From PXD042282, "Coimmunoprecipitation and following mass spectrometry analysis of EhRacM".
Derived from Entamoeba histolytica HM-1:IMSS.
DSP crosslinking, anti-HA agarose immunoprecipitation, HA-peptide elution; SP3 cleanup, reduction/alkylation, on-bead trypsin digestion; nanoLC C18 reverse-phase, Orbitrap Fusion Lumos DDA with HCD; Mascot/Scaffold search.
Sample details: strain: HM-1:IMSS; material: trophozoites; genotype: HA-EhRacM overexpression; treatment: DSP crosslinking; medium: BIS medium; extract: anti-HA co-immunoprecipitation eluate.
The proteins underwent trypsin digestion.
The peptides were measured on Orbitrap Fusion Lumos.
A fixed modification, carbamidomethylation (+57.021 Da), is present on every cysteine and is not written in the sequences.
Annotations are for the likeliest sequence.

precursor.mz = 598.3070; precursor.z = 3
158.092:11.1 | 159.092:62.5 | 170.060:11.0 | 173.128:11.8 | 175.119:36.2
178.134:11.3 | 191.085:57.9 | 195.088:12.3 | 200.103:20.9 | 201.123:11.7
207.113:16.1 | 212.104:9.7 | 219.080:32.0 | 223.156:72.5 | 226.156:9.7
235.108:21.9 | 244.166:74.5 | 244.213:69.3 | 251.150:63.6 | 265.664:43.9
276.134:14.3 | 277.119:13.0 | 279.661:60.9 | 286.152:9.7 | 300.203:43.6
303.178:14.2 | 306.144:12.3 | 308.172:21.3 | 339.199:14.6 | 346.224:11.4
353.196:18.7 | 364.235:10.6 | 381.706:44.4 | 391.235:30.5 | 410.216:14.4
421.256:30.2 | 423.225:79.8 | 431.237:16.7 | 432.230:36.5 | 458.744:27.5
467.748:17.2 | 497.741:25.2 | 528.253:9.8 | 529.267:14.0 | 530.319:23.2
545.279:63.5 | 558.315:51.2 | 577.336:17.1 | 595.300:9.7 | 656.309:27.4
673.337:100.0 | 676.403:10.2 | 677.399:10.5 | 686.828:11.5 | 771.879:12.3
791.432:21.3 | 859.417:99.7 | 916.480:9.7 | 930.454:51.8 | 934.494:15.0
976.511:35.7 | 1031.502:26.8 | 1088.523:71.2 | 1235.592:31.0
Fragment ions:
  175.12 y1 +R
  303.18 y2 +Q
  431.24 y3 +Q
  545.28 y4 +N
  673.34 y5 +Q
  859.42 y6 +W
  930.45 y7 +A
  1031.50 y8 +T
  1088.52 y9 +G
  1235.59 y10 +F
  686.83 y11++ +H
  771.88 y13++ +IG
  251.15 b2 +HL
  364.24 b3 +I
  421.26 b4 +G
  558.32 b5 +H
  279.66 b5++
  353.20 b6++ +F
  381.71 b7++ +G
  432.23 b8++ +T
  934.49 b9 +A
  467.75 b9++
  158.09 y1-NH3
  286.15 y2-NH3
  528.25 y4-NH3
  656.31 y5-NH3
  346.22 b3-H2O
  423.23 b8-H2O++
  916.48 b9-H2O
  458.74 b9-H2O++
  223.16 a2
  530.32 a5
  195.09 int GH
  306.14 int FGT
  308.17 int IGH
  159.09 immonium W
Best hit: HLIGHFGTAWQNQQR (99%)
Elemental formula: C80H117N27O21
Share of listed intensity explained: 65%
Cleavages seen: 13 of 14
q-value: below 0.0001
Neutral mass: 1791.899 Da
Probably mixed in: M[Oxidation]AGQDVSVFPK (2+), giving b2 219.08, y2 244.17, y3 391.24, y5 577.34, y6 676.40, y7 791.43, y9 976.51